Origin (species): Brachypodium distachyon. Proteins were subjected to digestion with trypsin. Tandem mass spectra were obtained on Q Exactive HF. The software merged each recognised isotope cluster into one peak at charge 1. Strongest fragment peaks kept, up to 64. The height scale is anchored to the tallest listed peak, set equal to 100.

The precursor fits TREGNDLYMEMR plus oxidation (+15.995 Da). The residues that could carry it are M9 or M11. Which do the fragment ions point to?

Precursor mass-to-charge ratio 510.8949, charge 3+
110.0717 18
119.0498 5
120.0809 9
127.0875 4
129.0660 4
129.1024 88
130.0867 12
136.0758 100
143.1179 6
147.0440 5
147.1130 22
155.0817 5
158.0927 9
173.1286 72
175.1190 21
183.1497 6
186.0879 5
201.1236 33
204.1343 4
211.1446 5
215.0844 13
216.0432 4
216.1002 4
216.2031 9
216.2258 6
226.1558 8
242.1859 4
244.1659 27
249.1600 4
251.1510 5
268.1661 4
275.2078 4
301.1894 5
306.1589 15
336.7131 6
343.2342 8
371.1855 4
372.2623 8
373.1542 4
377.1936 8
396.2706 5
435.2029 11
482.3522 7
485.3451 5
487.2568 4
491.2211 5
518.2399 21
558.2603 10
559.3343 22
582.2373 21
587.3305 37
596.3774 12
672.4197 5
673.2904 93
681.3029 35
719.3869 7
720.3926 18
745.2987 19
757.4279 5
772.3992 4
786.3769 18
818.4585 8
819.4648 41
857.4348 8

Supporting ion data: y2 at 306.1589 and y3 at 435.2029. Fit: M9, not M11. The modified residue is M9: TREGNDLYM[+15.9949]EMR.

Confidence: 99%
Peak annotations:
  175.12 y1 +R
  306.16 y2 +M
  435.20 y3 +E
  582.24 y4 +M[+15.9949]
  745.30 y5 +Y
  373.15 y5²⁺
  558.26 b5
  673.29 b6 +D
  786.38 b7 +L
  158.09 y1-NH3
  518.24 y4-CH4SO
  681.30 y5-CH4SO
  136.08 imm Y